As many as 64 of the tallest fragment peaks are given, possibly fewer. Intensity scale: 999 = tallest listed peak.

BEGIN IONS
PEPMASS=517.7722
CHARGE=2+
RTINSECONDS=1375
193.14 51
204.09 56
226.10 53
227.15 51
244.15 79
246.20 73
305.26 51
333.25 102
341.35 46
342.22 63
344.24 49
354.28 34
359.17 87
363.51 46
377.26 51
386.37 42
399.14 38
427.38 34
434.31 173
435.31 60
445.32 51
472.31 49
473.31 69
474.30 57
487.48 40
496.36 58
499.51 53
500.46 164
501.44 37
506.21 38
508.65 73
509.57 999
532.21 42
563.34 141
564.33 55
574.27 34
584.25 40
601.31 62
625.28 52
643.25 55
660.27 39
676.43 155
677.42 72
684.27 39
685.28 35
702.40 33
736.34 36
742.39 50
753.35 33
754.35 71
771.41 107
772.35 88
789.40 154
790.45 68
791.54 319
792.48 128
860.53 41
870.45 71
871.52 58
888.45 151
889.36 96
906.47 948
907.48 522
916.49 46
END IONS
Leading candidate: KDDLETSVK, probability 0.99
PTMs: none | Calculated monoisotopic mass: 1033.5292 Da | Mass error: +0.7 ppm | Share of listed intensity explained: 58% | Cleavages seen: 8 of 8 | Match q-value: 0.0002 | Stretches of unproven order: none
Peak identities: b2-H2O+ (226.10), b2+ (244.15), y2+ (246.20), y3+ (333.25), b3-NH3+ (342.22), b3+ (359.17), y4+ (434.31), y4+ 13C (435.31), b4+ (472.31), y5+ (563.34), y5+ 13C (564.33), b5-NH3+ (584.25), b5+ (601.31), y6+ (676.43), y6+ 13C (677.42), b6-H2O+ (684.27), b6+ (702.40), b7-H2O+ (771.41), b7+ (789.40), b7+ 13C (790.45), y7+ (791.54), y7+ 13C (792.48), b8-H2O+ (870.45), b8+ (888.45), b8+ 13C (889.36), y8+ (906.47), y8+ 13C (907.48)

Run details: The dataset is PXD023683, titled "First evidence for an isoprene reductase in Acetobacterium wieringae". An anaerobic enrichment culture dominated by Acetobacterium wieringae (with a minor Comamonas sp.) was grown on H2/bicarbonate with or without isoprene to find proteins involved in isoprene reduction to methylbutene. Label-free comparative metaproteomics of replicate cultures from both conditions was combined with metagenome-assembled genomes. Recorded for this sample: organism: enrichment culture (Acetobacterium wieringae and Comamonas sp.); material: cells; medium: H2/bicarbonate minimal medium; treatment: no isoprene; time: 10 days. The proteins had been digested by trypsin. MS/MS on Orbitrap Fusion Lumos, fragmentation by HCD. Fragments were measured at unit resolution, so match them within 0.5 m/z.